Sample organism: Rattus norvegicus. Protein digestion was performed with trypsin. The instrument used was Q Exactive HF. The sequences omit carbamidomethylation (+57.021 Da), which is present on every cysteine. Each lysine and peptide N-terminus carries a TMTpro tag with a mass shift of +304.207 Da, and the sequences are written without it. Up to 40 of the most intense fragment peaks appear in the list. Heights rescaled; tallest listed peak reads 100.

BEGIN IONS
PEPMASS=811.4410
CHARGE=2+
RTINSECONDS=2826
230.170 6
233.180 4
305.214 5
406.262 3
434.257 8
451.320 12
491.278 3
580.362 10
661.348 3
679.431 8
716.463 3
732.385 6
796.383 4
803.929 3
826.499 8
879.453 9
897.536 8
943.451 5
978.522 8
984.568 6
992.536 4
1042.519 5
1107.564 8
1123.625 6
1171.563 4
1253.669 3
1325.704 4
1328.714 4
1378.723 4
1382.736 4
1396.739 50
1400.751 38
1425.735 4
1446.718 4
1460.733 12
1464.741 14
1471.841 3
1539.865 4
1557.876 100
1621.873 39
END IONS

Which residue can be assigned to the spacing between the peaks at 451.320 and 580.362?
The residue mass of glutamate (E) is 129.043, which matches the gap of 129.042.

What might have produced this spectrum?
#1 EGM(+15.99)SAFVEK (confidence 0.99)

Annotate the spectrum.
ion	m/z
y1	451.320
y2	580.362
y3	679.431
y4	826.499
y5	897.536
y6	984.568
b1	434.257
b2	491.278
b5	796.383
b6	943.451
b7	1042.519
b8	1171.563
b4-CH4SO	661.348
b5-CH4SO	732.385
b6-CH4SO	879.453
b7-CH4SO	978.522
b8-CH4SO	1107.564
a1	406.262
precursor	1621.873
whole tag	305.214

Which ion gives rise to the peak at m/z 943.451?
What appears at m/z 943.451 is b6, namely the first 6 residues (EGMSAF), charge 1+.